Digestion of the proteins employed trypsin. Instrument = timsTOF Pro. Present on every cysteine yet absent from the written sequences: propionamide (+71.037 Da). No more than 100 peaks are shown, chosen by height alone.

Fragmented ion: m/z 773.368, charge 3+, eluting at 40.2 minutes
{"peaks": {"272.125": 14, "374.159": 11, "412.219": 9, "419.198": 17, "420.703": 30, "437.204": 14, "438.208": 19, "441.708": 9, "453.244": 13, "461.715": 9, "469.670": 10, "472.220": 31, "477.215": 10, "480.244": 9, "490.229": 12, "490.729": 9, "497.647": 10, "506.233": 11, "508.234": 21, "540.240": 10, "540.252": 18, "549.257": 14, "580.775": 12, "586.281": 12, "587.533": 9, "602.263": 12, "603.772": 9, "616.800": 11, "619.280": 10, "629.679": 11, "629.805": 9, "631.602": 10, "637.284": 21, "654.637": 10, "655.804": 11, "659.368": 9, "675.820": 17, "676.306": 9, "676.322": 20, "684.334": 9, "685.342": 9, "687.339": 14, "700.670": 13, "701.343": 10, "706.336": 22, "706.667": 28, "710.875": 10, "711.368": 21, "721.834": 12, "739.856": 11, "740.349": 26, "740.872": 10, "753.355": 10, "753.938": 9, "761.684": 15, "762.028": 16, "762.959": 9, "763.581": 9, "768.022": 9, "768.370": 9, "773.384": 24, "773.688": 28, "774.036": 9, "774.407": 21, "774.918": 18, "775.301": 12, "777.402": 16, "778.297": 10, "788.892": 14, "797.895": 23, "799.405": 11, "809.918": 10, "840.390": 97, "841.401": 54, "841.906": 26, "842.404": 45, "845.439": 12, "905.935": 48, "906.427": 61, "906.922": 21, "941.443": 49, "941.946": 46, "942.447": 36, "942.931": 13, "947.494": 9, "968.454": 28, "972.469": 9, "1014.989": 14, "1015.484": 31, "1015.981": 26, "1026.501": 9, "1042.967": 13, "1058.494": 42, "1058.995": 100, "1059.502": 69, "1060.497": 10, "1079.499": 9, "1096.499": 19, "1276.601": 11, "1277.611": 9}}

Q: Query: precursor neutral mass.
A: Using (m/z − 1.00728) × 3, the mass is 2317.082 Da.

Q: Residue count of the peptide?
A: Its length is 21 residues.

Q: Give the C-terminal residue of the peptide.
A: Lysine [K].

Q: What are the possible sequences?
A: TTSFAESCKPVQQPSAFGSM(+15.99)K
Estimated confidence: 99%

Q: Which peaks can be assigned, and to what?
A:
438.208	y4
840.390	y8
420.703	y8++
968.454	y9
1096.499	y10
710.875	y13++
797.895	y14++
905.935	y16++
941.443	y17++
1014.989	y18++
1058.494	y19++
437.204	b4
508.234	b5
637.284	b6
675.820	b12++
739.856	b13++
1079.499	y10-NH3
540.240	y10-NH3++
788.892	y14-H2O++
1026.501	y19-CH4SO++
272.125	b3-H2O
419.198	b4-H2O
490.229	b5-H2O
619.280	b6-H2O
480.244	a5
453.244	int(PVQQ)
676.322	b12++ isotope
841.401	y8 isotope
842.404	y8 2nd isotope
941.946	y17++ isotope
942.447	y17++ 2nd isotope
1015.484	y18++ isotope
1015.981	y18++ 2nd isotope
1058.995	y19++ isotope
1059.502	y19++ 2nd isotope

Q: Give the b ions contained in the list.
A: b4, b5, b6, b12 and b13.

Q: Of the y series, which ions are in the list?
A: y4, y8, y9, y10, y13, y14, y16, y17, y18 and y19.

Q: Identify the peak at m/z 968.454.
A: m/z 968.454, ion y9, the last 9 residues (QPSAFGSMK), charge 1+.

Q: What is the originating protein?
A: Glycogen synthase kinase-3 beta (GSK3B, P49841), residues 7 to 27.